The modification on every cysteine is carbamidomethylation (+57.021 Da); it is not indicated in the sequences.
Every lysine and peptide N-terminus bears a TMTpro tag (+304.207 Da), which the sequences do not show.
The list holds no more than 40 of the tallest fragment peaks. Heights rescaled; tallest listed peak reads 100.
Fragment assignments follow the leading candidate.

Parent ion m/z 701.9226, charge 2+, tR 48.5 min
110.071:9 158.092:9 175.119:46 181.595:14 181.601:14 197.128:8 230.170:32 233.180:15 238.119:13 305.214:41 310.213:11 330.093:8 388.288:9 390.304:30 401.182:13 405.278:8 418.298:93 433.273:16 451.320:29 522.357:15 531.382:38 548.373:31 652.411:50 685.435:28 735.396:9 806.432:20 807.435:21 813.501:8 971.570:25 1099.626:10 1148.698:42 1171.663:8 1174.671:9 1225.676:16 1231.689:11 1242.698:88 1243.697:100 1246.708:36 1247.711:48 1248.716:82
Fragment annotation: 175.119 = y1 +R, 433.273 = b1 +Q, 735.396 = b5, 806.432 = b6 +A, 158.092 = y1-17, 405.278 = a1, 305.214 = cleaved tag
Sequence: QSASGAPVLLR
ID confidence: moderate
Not ruled out: none found

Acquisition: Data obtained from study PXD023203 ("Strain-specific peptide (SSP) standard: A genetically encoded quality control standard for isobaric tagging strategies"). Biological source: Mus musculus. A TMTpro 16-plex reference sample built from liver proteomes of eight genetically divergent mouse strains serves as a standard to measure reporter-ion interference, using peptides carrying strain-specific missense variants. The same mixed standard was injected in triplicate with three acquisition methods (high-resolution MS2, SPS-MS3, real-time-search MS3), each with and without FAIMS ion mobility. Protein cleavage by trypsin. Mass spectrometer Orbitrap Eclipse, fragmentation HCD.